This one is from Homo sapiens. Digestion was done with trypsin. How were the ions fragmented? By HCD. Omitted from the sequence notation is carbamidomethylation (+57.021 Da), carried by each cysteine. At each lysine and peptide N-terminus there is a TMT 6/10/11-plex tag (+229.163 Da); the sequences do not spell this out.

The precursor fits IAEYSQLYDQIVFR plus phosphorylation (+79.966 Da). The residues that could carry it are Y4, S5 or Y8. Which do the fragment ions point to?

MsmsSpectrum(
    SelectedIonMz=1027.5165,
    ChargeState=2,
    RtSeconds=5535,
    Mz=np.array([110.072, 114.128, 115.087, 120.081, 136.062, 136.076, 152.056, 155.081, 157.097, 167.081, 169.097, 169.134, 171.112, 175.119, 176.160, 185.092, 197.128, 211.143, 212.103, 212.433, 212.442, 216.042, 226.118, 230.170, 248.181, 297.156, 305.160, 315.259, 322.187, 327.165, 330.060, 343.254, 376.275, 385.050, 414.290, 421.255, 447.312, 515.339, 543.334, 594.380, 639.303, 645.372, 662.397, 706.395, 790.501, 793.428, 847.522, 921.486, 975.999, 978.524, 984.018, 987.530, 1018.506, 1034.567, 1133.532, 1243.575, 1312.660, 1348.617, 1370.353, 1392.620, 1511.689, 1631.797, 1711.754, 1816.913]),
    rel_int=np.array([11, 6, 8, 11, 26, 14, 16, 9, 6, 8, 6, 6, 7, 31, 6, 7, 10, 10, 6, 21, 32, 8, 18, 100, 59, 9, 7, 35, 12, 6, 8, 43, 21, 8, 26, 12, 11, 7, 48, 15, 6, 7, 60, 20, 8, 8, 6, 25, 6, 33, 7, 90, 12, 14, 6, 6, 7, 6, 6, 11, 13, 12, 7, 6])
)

Answer: Y8 (IAEYSQLY[+79.9663]DQIVFR). With the modification on Y8 there is a fit to b_5 at 793.428, b_6 at 921.486 and b_7 at 1034.567; with it on S5 there is not. ion(s): b_4 at 706.395, b_6 at 921.486 and b_7 at 1034.567 | fits: Y8 | does not fit: Y4.

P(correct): 99%
Peak identities: Imm-F = 120.081 | Imm-Y = 136.076 | y_1 = 175.119 | Imm-Y(ph) = 216.042 | whole tag = 230.170 | y_2-NH3 = 305.160 | a_1 = 315.259 | y_2 = 322.187 | b_1 = 343.254 | b_2 = 414.290 | y_3 = 421.255 | a_3 = 515.339 | b_3 = 543.334 | y_5-NH3 = 645.372 | y_5 = 662.397 | b_4 = 706.395 | b_5 = 793.428 | b_6 = 921.486 | prec-H3PO4++ = 978.524 | prec-H2O++ = 1018.506 | b_7 = 1034.567 | y_8 = 1133.532 | y_9-H2O = 1243.575 | y_10 = 1348.617 | b_9 = 1392.620 | y_11 = 1511.689 | y_13 = 1711.754